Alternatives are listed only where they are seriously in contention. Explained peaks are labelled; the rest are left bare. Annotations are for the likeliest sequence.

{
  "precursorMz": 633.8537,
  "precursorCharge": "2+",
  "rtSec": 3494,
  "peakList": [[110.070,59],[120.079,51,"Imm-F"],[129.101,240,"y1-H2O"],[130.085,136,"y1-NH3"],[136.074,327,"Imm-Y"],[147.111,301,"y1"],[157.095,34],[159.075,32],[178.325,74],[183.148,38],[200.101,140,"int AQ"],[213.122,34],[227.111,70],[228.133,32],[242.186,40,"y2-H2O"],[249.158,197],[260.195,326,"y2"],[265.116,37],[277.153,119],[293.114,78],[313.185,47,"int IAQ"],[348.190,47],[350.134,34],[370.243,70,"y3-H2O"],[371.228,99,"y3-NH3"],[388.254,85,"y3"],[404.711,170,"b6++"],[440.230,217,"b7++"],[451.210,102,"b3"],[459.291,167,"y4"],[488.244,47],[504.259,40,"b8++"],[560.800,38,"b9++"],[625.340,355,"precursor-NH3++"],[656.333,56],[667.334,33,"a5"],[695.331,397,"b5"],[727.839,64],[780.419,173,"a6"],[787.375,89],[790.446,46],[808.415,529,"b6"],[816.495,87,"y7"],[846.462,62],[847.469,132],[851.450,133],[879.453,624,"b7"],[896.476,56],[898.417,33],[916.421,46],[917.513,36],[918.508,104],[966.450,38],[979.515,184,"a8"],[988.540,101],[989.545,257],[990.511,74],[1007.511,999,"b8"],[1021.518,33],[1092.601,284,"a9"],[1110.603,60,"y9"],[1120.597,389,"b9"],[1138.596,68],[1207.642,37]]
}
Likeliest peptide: RYMPFIAQLK [99%]
Elemental formula: C60H95N15O13S; Monoisotopic mass: 1265.6954 Da; Error: -2.1 ppm; Share of listed intensity explained: 74%; Residues the ladder does not order: Y2-M3, P4-F5

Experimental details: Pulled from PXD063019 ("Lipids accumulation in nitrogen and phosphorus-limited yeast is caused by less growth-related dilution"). Species listed for the study: Yarrowia lipolytica and Rhodotorula toruloides. Conditions of this sample: strain: IFO0880; material: cells; method: label-free data-dependent acquisition, Orbitrap Fusion Lumos. The digesting enzyme was trypsin. Fragmentation type: HCD.